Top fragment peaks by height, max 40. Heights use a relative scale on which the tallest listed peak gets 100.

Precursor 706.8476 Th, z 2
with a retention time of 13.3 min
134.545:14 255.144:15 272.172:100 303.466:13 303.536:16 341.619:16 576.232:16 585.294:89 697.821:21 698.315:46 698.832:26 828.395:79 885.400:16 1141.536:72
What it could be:
* NRASVGQDSPEPR (probable, 90%)
Formula: C56H93N21O22 | Bond coverage: 3 of 12 | From protein: Plexin domain-containing protein 2 (PLXDC2, Q6UX71) | Protein's organism: Homo sapiens | Neutral mass: 1411.681 Da | Stretches of unproven order: N1-V5, G6-D8, S9-E11, P12-R13
Fragment annotation: y2 272.172; y5 585.294; b8 828.395; b11 1141.536; y8 885.400; y2-NH3 255.144

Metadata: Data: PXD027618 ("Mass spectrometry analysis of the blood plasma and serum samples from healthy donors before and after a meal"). Source organism: Homo sapiens. The peptides were measured without protease digestion. MS instrument: Q Exactive HF.